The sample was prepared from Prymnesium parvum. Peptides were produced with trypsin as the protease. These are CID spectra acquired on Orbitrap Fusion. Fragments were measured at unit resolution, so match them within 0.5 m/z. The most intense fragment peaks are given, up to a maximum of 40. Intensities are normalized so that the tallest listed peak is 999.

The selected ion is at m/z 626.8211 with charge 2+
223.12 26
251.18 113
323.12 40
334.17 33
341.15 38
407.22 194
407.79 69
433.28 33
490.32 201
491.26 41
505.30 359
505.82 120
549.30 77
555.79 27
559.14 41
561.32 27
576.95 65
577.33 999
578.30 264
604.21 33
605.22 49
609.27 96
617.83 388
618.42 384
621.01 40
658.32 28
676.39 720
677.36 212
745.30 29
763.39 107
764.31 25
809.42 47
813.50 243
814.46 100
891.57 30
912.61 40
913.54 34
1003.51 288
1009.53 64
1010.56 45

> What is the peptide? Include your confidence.
#1 [Formyl]-NTPVHVSPAFR (prob. 85%)

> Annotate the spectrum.
323.12 b3-18, 341.15 b3, 407.22 y7(2+), 490.32 y4, 491.26 y4 M+1, 505.30 y9(2+), 549.30 a5, 555.79 y10(2+), 577.33 y5, 578.30 y5 M+1, 617.83 parent-18(2+), 676.39 y6, 677.36 y6 M+1, 745.30 b7-18, 763.39 b7, 764.31 b7 M+1, 813.50 y7, 814.46 y7 M+1, 912.61 y8, 1009.53 y9, 1010.56 y9 M+1

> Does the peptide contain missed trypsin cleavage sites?
The peptide contains none.

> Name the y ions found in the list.
y4, y5, y6, y7, y8, y9 and y10.